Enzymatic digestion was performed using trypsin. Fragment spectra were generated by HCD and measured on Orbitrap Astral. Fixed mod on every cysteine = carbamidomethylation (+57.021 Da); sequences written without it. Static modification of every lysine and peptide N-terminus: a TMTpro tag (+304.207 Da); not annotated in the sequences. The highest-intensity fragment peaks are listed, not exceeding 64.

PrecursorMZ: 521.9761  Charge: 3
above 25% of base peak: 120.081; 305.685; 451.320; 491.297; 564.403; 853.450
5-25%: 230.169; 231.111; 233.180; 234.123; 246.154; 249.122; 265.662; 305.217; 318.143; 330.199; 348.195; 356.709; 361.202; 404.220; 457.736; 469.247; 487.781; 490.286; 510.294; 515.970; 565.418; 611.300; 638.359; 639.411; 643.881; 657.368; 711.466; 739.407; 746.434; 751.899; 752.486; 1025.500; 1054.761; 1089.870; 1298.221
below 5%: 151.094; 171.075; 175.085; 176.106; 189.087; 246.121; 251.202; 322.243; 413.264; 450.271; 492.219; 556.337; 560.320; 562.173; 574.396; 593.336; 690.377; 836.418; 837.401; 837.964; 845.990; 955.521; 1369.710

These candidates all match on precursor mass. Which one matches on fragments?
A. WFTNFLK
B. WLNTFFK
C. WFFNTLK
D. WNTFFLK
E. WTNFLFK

The answer is A. Ion matches (b and y): 8 for A, 2 for B, 4 for C, 5 for D and 4 for E.

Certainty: 0.99
Annotation: 120.081 Imm-F | 231.111 internal-FT-H2O | 249.122 internal-FT | 413.264 y4++ | 451.320 y1 | 491.297 b1 | 515.970 prec-H2O+++ | 564.403 y2 | 638.359 b2 | 711.466 y3 | 739.407 b3 | 836.418 b4-NH3 | 853.450 b4